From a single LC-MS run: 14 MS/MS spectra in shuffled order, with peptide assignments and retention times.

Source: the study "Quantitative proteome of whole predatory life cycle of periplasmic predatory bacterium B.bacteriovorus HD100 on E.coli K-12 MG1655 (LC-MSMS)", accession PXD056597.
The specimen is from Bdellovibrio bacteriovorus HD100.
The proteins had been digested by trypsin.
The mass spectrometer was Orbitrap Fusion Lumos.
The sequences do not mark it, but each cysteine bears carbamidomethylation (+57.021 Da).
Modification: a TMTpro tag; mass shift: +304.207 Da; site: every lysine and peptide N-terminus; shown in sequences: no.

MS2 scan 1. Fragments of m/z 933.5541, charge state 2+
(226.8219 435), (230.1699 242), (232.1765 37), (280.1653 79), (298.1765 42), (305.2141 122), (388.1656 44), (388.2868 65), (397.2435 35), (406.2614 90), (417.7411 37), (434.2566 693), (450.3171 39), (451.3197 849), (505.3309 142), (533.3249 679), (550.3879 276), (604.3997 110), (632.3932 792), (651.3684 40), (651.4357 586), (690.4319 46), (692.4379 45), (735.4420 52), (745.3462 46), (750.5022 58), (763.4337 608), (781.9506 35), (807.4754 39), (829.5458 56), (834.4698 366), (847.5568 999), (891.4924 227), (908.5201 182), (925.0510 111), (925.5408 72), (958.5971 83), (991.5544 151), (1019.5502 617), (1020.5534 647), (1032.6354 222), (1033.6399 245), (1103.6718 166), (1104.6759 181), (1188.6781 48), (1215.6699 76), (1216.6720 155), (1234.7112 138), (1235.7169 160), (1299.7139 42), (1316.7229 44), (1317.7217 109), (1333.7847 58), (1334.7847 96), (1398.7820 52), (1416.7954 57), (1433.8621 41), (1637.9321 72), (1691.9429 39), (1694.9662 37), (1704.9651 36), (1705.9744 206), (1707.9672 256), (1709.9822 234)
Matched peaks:
- y1+ +K, 451.3197
- y2+ +V, 550.3879
- y3+ +T, 651.4357
- y4+ +V, 750.5022
- y5+ +P, 847.5568
- y7+ +GQ, 1032.6354
- y8+ +A, 1103.6718
- y9+ +M, 1234.7112
- y10+ +V, 1333.7847
- b1+ +E, 434.2566
- b2+ +V, 533.3249
- b3+ +V, 632.3932
- b4+ +M, 763.4337
- b5+ +A, 834.4698
- b6+ +G, 891.4924
- b7+ +Q, 1019.5502
- b9+ +PV, 1215.6699
- b10+ +T, 1316.7229
- y5-H2O+, 829.5458
- y6-NH3+, 958.5971
- a1+, 406.2614
- a2+, 505.3309
- a3+, 604.3997
- a4+, 735.4420
- a7+, 991.5544
- internal-PVT-H2O, 280.1653
- internal-PVT, 298.1765
- internal-MAGQ, 388.1656
- internal-PVTV, 397.2435
- tag ion, 305.2141
- b7+ 13C, 1020.5534
- y7+ 13C, 1033.6399
- y8+ 13C, 1104.6759
- y9+ 13C, 1235.7169
Best hit: EVVMAGQPVTVK [secure]
Recorded at 63.8 min

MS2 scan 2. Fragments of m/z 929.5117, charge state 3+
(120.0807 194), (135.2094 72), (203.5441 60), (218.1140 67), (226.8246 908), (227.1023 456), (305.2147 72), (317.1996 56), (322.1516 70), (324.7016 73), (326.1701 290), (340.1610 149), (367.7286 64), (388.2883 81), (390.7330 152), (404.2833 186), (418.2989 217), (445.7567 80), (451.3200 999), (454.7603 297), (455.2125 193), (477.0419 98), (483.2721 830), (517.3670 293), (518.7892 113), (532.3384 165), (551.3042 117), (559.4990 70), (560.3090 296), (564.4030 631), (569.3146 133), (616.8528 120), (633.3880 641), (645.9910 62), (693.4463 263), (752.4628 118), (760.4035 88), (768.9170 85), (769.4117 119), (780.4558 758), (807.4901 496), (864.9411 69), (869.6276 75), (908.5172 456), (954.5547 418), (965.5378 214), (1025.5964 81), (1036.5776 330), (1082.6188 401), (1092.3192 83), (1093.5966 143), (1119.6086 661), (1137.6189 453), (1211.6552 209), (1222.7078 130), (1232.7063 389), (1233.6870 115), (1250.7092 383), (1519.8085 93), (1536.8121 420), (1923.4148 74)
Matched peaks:
- y1+ +K, 451.3200
- y2+ +L, 564.4030
- y3+ +E, 693.4463
- y4+ +N, 807.4901
- y5+ +F, 954.5547
- y6+ +A, 1025.5964
- y7+ +G, 1082.6188
- y8+ +E, 1211.6552
- y11+ +PEV, 1536.8121
- y11++, 768.9170
- b1+ +I, 418.2989
- b2+ +N, 532.3384
- b3+ +T, 633.3880
- b4+ +F, 780.4558
- b5+ +Q, 908.5172
- b6+ +G, 965.5378
- b7+ +A, 1036.5776
- b8+ +T, 1137.6189
- b9+ +L, 1250.7092
- y11-NH3+, 1519.8085
- y11-NH3++, 760.4035
- b8-H2O+, 1119.6086
- b9-H2O+, 1232.7063
- b9-NH3+, 1233.6870
- a4+, 752.4628
- a9+, 1222.7078
- internal-PE, 227.1023
- internal-PEV, 326.1701
- internal-PEVE, 455.2125
- imm F, 120.0807
- tag ion, 305.2147
- y11++ 13C, 769.4117
Best hit: INTFQGATLPEVEGAFNELK [secure]
Recorded at 88.2 min

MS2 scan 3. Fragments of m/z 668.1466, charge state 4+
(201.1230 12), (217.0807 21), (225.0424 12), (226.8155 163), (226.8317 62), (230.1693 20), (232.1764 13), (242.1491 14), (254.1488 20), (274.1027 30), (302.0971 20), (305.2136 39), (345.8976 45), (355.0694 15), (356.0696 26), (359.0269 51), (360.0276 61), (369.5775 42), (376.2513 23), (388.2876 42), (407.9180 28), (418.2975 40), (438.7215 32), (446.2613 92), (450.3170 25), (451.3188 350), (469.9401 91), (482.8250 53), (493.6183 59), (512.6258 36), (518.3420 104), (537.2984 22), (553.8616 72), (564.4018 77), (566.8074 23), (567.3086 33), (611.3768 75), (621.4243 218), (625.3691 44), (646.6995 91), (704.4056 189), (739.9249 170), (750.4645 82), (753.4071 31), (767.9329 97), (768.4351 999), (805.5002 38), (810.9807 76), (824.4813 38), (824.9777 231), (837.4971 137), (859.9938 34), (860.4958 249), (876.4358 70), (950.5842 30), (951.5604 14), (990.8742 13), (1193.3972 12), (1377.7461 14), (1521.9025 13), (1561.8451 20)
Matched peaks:
- y1+ +K, 451.3188
- y2+ +L, 564.4018
- y3+ +G, 621.4243
- y4+ +E, 750.4645
- y5+ +S, 837.4971
- y6+ +I, 950.5842
- b1+ +I, 418.2975
- b3++ +NK, 482.8250
- b4++ +A, 518.3420
- b5++ +A, 553.8616
- b6++ +D, 611.3768
- b8++ +DA, 704.4056
- b9++ +A, 739.9249
- b10++ +G, 768.4351
- b11++ +L, 824.9777
- b12++ +A, 860.4958
- internal-IS, 201.1230
- internal-SE, 217.0807
- internal-AGL, 242.1491
- internal-SEG, 274.1027
- internal-ADD, 302.0971
- tag ion, 305.2136
Best hit: INKAADDAAGLAISEGLK [secure]
Recorded at 77.6 min

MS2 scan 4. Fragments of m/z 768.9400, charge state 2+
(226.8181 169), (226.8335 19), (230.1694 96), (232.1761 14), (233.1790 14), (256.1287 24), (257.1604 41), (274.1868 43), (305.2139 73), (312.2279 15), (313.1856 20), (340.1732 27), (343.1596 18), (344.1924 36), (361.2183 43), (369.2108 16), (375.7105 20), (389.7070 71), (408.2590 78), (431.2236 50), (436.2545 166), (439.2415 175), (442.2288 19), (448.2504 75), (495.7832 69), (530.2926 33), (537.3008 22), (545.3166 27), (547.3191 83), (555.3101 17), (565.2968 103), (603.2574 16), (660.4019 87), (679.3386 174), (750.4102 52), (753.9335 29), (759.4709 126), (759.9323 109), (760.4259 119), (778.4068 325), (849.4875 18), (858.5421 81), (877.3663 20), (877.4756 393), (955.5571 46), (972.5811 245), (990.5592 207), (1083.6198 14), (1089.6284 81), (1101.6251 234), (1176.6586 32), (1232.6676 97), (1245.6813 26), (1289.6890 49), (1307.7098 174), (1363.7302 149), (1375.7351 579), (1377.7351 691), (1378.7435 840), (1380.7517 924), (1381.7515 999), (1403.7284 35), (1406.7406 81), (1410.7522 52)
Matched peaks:
- y2+ +VR, 274.1868
- y3+ +S, 361.2183
- y4+ +S, 448.2504
- y5+ +V, 547.3191
- y6+ +I, 660.4019
- y7+ +V, 759.4709
- y8+ +V, 858.5421
- y9+ +N, 972.5811
- y10+ +E, 1101.6251
- b1+ +M, 436.2545
- b2+ +E, 565.2968
- b3+ +N, 679.3386
- b4+ +V, 778.4068
- b5+ +V, 877.4756
- b6+ +I, 990.5592
- b7+ +V, 1089.6284
- b8+ +S, 1176.6586
- y2-NH3+, 257.1604
- y3-NH3+, 344.1924
- y4-NH3+, 431.2236
- y5-NH3+, 530.2926
- y9-NH3+, 955.5571
- y10-H2O+, 1083.6198
- b9-H2O+, 1245.6813
- a1+, 408.2590
- a2+, 537.3008
- a4+, 750.4102
- p-H2O++, 759.9323
- p-NH3++, 760.4259
- internal-VVI, 312.2279
- internal-NVV, 313.1856
- internal-ENV, 343.1596
- internal-ENVV, 442.2288
- tag ion, 305.2139
Best hit: MENVVIVSSVR [secure]
Recorded at 67.2 min

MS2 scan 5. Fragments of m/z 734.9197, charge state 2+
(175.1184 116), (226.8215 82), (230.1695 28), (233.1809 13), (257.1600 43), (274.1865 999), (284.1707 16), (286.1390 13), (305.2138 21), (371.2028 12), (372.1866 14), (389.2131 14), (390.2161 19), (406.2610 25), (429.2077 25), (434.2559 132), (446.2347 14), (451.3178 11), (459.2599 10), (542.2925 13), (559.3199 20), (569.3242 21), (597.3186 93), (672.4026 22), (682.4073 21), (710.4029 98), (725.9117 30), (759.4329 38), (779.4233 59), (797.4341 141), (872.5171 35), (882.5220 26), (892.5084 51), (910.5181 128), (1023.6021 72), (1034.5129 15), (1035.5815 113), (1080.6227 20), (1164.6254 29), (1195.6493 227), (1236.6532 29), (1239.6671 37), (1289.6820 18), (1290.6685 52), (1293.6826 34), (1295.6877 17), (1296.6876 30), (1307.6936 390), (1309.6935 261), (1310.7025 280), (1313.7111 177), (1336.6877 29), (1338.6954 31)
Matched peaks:
- y1+ +R, 175.1184
- y2+ +V, 274.1865
- y3+ +D, 389.2131
- y4+ +G, 446.2347
- y5+ +I, 559.3199
- y6+ +L, 672.4026
- y7+ +S, 759.4329
- y8+ +L, 872.5171
- y9+ +Y, 1035.5815
- b1+ +E, 434.2559
- b2+ +Y, 597.3186
- b3+ +L, 710.4029
- b4+ +S, 797.4341
- b5+ +L, 910.5181
- b6+ +I, 1023.6021
- b7+ +G, 1080.6227
- b8+ +D, 1195.6493
- y2-NH3+, 257.1600
- y3-H2O+, 371.2028
- y3-NH3+, 372.1866
- y4-NH3+, 429.2077
- y5-NH3+, 542.2925
- b4-H2O+, 779.4233
- b5-H2O+, 892.5084
- a1+, 406.2610
- a2+, 569.3242
- a3+, 682.4073
- a5+, 882.5220
- p-H2O++, 725.9117
- internal-IGD, 286.1390
- tag ion, 305.2138
Best hit: EYLSLIGDVR [secure]
Recorded at 81.0 min

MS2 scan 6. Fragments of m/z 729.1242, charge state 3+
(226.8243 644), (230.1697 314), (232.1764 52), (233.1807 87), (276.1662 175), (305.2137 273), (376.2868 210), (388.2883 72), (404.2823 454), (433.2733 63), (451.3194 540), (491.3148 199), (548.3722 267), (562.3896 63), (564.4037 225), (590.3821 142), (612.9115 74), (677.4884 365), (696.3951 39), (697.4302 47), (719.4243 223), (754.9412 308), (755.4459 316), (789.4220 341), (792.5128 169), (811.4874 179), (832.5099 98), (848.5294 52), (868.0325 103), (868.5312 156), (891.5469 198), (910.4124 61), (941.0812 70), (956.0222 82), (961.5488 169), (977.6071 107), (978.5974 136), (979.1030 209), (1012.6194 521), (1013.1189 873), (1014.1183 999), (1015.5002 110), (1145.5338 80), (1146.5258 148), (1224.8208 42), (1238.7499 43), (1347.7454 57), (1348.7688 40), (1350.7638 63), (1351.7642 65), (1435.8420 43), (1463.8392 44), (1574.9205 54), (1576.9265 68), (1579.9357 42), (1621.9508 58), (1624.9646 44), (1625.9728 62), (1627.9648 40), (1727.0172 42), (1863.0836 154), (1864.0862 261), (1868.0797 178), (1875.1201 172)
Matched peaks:
- y1+ +K, 451.3194
- y2+ +L, 564.4037
- y3+ +L, 677.4884
- y4+ +D, 792.5128
- y5+ +K, 1224.8208
- y5++, 612.9115
- y10++, 891.5469
- b1+ +V, 404.2823
- b2+ +S, 491.3148
- b3+ +V, 590.3821
- b4+ +E, 719.4243
- b5+ +L, 832.5099
- b6+ +E, 961.5488
- b7++ +K, 697.4302
- b8++ +D, 754.9412
- b9+ +L, 1621.9508
- b9++, 811.4874
- b10++ +L, 868.0325
- a1+, 376.2868
- a3+, 562.3896
- tag ion, 305.2137
- b8++ 13C, 755.4459
- b10++ 13C, 868.5312
Best hit: VSVELEKDLLK [secure]
Recorded at 80.3 min

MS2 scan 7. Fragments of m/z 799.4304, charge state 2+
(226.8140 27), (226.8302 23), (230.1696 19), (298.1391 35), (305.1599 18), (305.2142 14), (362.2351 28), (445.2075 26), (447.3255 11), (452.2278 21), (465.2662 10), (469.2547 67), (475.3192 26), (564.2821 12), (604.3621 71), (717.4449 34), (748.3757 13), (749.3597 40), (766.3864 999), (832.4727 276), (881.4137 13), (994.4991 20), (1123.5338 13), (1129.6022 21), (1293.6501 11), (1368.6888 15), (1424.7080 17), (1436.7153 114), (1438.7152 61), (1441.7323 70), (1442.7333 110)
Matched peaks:
- y3+ +FFR, 469.2547
- y6+ +PAE, 766.3864
- y7+ +D, 881.4137
- y8+ +I, 994.4991
- y9+ +E, 1123.5338
- b1+ +G, 362.2351
- b2+ +L, 475.3192
- b3+ +E, 604.3621
- b4+ +I, 717.4449
- b5+ +D, 832.4727
- b8+ +PAE, 1129.6022
- y2-NH3+, 305.1599
- y3-NH3+, 452.2278
- y6-H2O+, 748.3757
- y6-NH3+, 749.3597
- a2+, 447.3255
- internal-PAE, 298.1391
- internal-PAEF, 445.2075
- tag ion, 305.2142
Best hit: GLEIDPAEFFR [secure]
Recorded at 88.3 min

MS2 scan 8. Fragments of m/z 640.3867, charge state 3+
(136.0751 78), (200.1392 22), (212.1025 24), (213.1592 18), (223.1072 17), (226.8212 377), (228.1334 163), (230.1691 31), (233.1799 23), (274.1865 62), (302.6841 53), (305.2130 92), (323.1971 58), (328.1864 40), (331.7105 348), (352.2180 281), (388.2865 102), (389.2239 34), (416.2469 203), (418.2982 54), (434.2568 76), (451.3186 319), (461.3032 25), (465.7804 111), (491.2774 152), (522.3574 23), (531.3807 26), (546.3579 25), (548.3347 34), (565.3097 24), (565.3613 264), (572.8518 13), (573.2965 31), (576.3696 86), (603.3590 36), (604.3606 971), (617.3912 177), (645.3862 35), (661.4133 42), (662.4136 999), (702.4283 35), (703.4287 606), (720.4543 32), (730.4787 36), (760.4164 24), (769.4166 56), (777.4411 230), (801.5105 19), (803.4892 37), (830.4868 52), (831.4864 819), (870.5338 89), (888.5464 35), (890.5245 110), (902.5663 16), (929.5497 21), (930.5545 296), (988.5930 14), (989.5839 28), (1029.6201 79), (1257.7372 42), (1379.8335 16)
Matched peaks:
- y1+ +K, 451.3186
- y2+ +N, 565.3613
- y3+ +P, 662.4136
- y3++, 331.7105
- y4+ +D, 777.4411
- y4++, 389.2239
- y5+ +L, 890.5245
- y6+ +V, 989.5839
- b1+ +E, 434.2568
- b2+ +G, 491.2774
- b3+ +I, 604.3606
- b4+ +V, 703.4287
- b5+ +Q, 831.4864
- b6+ +V, 930.5545
- b7+ +V, 1029.6201
- b9+ +LD, 1257.7372
- y2-NH3+, 548.3347
- y3-NH3+, 645.3862
- y3-NH3++, 323.1971
- y4-NH3+, 760.4164
- a3+, 576.3696
- a5+, 803.4892
- a6+, 902.5663
- internal-VQ-CO, 200.1392
- internal-PN, 212.1025
- internal-IV, 213.1592
- internal-VQ, 228.1334
- internal-VLD, 328.1864
- tag ion, 305.2130
Best hit: EGIVQVVLDPNK [secure]
Recorded at 81.5 min

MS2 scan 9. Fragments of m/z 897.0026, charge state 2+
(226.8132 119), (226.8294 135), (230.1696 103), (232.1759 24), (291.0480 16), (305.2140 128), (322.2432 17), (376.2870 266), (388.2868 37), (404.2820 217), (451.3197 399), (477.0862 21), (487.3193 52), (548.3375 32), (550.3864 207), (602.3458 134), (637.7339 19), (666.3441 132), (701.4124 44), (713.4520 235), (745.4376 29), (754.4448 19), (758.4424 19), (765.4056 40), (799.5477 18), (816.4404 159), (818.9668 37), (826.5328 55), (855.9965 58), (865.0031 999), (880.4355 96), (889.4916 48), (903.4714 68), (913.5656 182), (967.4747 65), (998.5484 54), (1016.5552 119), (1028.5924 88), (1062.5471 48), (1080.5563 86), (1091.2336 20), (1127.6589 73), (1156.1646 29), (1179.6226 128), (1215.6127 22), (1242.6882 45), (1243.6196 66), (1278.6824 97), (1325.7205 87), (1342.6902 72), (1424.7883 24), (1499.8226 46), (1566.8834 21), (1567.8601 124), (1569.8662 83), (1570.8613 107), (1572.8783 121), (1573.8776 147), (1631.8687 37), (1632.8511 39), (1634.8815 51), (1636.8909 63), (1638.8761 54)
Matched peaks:
- y1+ +K, 451.3197
- y2+ +V, 550.3864
- y3+ +Y, 713.4520
- y4+ +L, 826.5328
- y5+ +S, 913.5656
- y6+ +D, 1028.5924
- y7+ +V, 1127.6589
- y8+ +D, 1242.6882
- b1+ +V, 404.2820
- b3+ +M(+15.99)D, 666.3441
- b4+ +V, 765.4056
- b5+ +D, 880.4355
- b6+ +S, 967.4747
- b7+ +L, 1080.5563
- b8+ +Y, 1243.6196
- b9+ +V, 1342.6902
- y9-CH4SO+, 1325.7205
- b2-CH4SO+, 487.3193
- b3-CH4SO+, 602.3458
- b4-CH4SO+, 701.4124
- b5-CH4SO+, 816.4404
- b6-CH4SO+, 903.4714
- b7-CH4SO+, 1016.5552
- b7-H2O+, 1062.5471
- b8-CH4SO+, 1179.6226
- b9-CH4SO+, 1278.6824
- a1+, 376.2870
- p-CH4SO++, 865.0031
- tag ion, 305.2140
Best hit: VM(+15.99)DVDSLYVK [secure]
Recorded at 68.0 min

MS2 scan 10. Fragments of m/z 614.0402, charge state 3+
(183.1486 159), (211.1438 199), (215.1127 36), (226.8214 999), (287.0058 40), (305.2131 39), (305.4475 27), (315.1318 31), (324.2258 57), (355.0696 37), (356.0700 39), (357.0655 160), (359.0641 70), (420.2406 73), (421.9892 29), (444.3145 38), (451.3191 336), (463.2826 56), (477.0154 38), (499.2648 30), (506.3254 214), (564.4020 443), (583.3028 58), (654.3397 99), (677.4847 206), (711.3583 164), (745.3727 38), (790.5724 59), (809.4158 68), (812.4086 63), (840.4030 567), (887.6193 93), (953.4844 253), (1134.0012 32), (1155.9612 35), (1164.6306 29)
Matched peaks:
- y1+ +K, 451.3191
- y2+ +L, 564.4020
- y3+ +I, 677.4847
- y4+ +L, 790.5724
- y5+ +P, 887.6193
- y5++, 444.3145
- b1+ +D, 420.2406
- b2+ +Y, 583.3028
- b3+ +A, 654.3397
- b4+ +G, 711.3583
- b5+ +E, 840.4030
- b6+ +I, 953.4844
- a5+, 812.4086
- internal-IP-CO, 183.1486
- internal-IP, 211.1438
- internal-IPL, 324.2258
- tag ion, 305.2131
Best hit: DYAGEIPLILK [secure]
Recorded at 86.2 min

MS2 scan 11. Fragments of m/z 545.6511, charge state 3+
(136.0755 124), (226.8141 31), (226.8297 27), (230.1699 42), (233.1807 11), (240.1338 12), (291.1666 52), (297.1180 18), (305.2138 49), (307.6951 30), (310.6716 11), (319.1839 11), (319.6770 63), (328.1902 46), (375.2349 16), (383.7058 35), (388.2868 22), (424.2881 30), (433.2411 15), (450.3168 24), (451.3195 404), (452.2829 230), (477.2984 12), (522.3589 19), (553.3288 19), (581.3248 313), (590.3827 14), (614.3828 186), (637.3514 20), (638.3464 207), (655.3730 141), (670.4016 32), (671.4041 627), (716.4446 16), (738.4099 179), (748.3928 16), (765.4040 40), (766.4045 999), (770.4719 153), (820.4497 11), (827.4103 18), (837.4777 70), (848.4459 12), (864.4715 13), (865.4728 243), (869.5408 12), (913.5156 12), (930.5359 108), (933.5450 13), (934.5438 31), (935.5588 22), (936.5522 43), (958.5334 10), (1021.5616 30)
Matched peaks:
- y1+ +K, 451.3195
- y2+ +Y, 614.3828
- y2++, 307.6951
- y3+ +G, 671.4041
- y4+ +V, 770.4719
- y5+ +V, 869.5408
- b1+ +F, 452.2829
- b2+ +E, 581.3248
- b3+ +G, 638.3464
- b4+ +Q, 766.4045
- b5+ +V, 865.4728
- b7+ +VG, 1021.5616
- b4-H2O+, 748.3928
- b5-NH3+, 848.4459
- a1+, 424.2881
- a2+, 553.3288
- a4+, 738.4099
- a5+, 837.4777
- imm Y, 136.0755
- tag ion, 305.2138
Best hit: FEGQVVGYK [secure]
Recorded at 63.6 min

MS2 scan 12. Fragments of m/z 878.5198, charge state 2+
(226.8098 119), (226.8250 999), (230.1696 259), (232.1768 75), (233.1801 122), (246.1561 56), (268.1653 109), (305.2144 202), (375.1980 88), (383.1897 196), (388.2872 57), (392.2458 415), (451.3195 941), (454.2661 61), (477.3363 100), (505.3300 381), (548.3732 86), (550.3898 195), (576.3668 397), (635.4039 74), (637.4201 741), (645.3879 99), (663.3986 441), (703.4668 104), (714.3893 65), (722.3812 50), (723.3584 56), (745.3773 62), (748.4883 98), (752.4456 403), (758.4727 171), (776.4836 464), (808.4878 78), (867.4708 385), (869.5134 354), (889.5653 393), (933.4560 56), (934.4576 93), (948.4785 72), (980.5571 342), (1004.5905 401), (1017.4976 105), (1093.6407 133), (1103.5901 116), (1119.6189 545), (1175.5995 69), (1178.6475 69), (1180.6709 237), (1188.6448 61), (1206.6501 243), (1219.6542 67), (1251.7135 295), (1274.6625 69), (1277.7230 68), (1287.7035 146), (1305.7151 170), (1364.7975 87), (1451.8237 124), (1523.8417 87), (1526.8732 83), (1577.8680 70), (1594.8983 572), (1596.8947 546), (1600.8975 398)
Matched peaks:
- y1+ +K, 451.3195
- y2+ +V, 550.3898
- y3+ +S, 637.4201
- y4+ +D, 752.4456
- y5+ +D, 867.4708
- y6+ +I, 980.5571
- y7+ +L, 1093.6407
- y8+ +S, 1180.6709
- y9+ +A, 1251.7135
- y10+ +I, 1364.7975
- b1+ +S, 392.2458
- b2+ +I, 505.3300
- b3+ +A, 576.3668
- b4+ +S, 663.3986
- b5+ +L, 776.4836
- b6+ +I, 889.5653
- b7+ +D, 1004.5905
- b8+ +D, 1119.6189
- b9+ +S, 1206.6501
- b10+ +V, 1305.7151
- b4-H2O+, 645.3879
- b5-H2O+, 758.4727
- b9-H2O+, 1188.6448
- b10-H2O+, 1287.7035
- a2+, 477.3363
- a3+, 548.3732
- a4+, 635.4039
- a5+, 748.4883
- a10+, 1277.7230
- p-H2O++, 869.5134
- tag ion, 305.2144
Best hit: SIASLIDDSVK [secure]
Recorded at 83.4 min

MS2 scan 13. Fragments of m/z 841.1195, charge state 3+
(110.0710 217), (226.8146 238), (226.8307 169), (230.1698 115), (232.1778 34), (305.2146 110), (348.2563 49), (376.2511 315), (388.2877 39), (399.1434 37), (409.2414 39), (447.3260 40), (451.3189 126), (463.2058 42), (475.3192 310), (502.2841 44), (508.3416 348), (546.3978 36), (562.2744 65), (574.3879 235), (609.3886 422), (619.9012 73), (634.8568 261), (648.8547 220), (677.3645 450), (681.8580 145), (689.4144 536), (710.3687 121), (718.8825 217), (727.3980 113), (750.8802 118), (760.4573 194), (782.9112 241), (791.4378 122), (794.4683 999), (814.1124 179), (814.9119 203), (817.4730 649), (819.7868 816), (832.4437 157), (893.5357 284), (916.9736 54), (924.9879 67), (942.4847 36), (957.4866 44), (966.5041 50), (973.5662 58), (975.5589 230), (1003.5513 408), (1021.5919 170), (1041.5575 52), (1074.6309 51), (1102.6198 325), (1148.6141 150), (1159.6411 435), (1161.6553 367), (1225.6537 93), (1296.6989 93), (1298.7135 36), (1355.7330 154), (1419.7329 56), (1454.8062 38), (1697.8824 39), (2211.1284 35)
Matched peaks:
- y1+ +K, 451.3189
- y2+ +G, 508.3416
- y3+ +T, 609.3886
- y5+ +GQ, 794.4683
- y6+ +V, 893.5357
- y7+ +Q, 1021.5919
- y9+ +GM(+15.99), 1225.6537
- y10++ +H, 681.8580
- y11+ +G, 1419.7329
- y11++, 710.3687
- y15++, 916.9736
- b1+ +A, 376.2511
- b2+ +V, 475.3192
- b3+ +V, 574.3879
- b4+ +D, 689.4144
- b5+ +A, 760.4573
- b6+ +G, 817.4730
- b7+ +W, 1003.5513
- b8+ +V, 1102.6198
- b9+ +G, 1159.6411
- b10+ +H, 1296.6989
- b10++, 648.8547
- b11++ +G, 677.3645
- b12++ +M(+15.99), 750.8802
- b13++ +Q, 814.9119
- y9-CH4SO+, 1161.6553
- y10-CH4SO+, 1298.7135
- y11-CH4SO+, 1355.7330
- y12-CH4SO+, 1454.8062
- a1+, 348.2563
- a2+, 447.3260
- a3+, 546.3978
- a7+, 975.5589
- a8+, 1074.6309
- p-CH4SO+++, 819.7868
- internal-GHGM(+15.99), 399.1434
- imm H, 110.0710
- tag ion, 305.2146
Best hit: AVVDAGWVGHGM(+15.99)QVGQTGK [secure]
Recorded at 59.0 min

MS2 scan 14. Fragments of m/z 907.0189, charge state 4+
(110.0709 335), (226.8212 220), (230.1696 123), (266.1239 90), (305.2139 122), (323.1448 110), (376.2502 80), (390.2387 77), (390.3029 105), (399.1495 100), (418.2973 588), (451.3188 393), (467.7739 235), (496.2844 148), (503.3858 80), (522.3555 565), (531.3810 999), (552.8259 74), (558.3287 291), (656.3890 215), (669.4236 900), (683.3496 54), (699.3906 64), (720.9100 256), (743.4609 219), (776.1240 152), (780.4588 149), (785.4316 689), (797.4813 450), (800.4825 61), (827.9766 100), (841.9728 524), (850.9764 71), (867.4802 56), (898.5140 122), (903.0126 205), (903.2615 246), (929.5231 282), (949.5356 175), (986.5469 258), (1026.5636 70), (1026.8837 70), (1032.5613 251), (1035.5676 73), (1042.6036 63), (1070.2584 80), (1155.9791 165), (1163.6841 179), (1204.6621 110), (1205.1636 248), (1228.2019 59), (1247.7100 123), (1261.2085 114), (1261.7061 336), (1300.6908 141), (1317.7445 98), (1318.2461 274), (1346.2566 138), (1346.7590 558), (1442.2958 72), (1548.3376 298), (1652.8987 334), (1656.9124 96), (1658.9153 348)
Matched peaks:
- y1+ +K, 451.3188
- y2+ +A, 522.3555
- y3+ +F, 669.4236
- y4+ +Q, 797.4813
- y5++ +H, 467.7739
- y6++ +G, 496.2844
- y7++ +I, 552.8259
- b1+ +L, 418.2973
- b2+ +I, 531.3810
- b4+ +PD, 743.4609
- b5+ +G, 800.4825
- b6+ +E, 929.5231
- b7+ +L, 1042.6036
- b9+ +EE, 1300.6908
- b19++, 1204.6621
- b20++ +I, 1261.2085
- b21++ +I, 1317.7445
- b22++ +G, 1346.2566
- y4-NH3+, 780.4588
- a1+, 390.3029
- a2+, 503.3858
- internal-HQ, 266.1239
- internal-GHQ, 323.1448
- internal-PDGE, 399.1495
- imm H, 110.0709
- tag ion, 305.2139
- b19++ 13C, 1205.1636
- b20++ 13C, 1261.7061
- b21++ 13C, 1318.2461
Best hit: LIPDGELEEPLIIRPTSETIIGHQFAK [secure]
Recorded at 85.5 min